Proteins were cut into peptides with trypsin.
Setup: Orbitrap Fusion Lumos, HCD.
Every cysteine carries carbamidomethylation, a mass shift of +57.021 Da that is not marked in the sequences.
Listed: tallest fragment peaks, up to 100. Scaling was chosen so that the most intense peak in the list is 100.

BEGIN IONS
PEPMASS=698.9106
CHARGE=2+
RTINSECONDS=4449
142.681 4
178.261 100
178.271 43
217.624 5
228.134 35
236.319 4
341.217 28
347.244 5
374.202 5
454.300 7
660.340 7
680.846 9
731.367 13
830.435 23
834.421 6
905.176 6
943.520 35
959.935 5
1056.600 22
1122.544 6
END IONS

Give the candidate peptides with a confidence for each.
LNIIIVAEGAIDR (very strong)

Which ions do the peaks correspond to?
y7 (731.367) | y8 +V (830.435) | y9 +I (943.520) | y10 +I (1056.600) | b2 +LN (228.134) | b3 +I (341.217) | b4 +I (454.300)

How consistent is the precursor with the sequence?
-1.4 ppm, based on a calculated m/z of 698.9116.